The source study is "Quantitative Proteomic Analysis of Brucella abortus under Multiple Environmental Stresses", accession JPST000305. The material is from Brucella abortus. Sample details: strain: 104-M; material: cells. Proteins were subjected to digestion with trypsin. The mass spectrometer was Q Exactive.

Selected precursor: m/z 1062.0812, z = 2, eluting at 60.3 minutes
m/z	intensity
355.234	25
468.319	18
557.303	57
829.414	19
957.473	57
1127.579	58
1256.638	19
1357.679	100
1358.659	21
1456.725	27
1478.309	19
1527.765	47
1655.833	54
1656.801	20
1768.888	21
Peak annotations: 557.303 is y5 | 829.414 is y8 +GSQ | 957.473 is y10 +GA | 1127.579 is y12 +GL | 1256.638 is y13 +E | 1357.679 is y14 +T | 1456.725 is y15 +V | 1527.765 is y16 +A | 1655.833 is y18 +GA | 1768.888 is y19 +L | 355.234 is b3 +IIQ | 468.319 is b4 +L
Sequences that fit:
  IIQLGAAVTEGLGAGSQPEVGR	high, 90%
Modifications: none
Chemical formula: C91H155N27O31
Monoisotopic mass: 2122.1382 Da
Precursor error: +4.5 ppm
Share of listed intensity explained: 89%
Backbone bonds with an ion: 10 of 21
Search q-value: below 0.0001
Protein: Cell division protein FtsZ (ftsZ, Q57C84)
Position in protein: 61-82
Taxon: Brucella abortus
Observed mass: 2122.148 Da
Order not shown by the fragments: I1-Q3, G5-A6, G11-L12, G13-A14, G15-Q17, P18-R22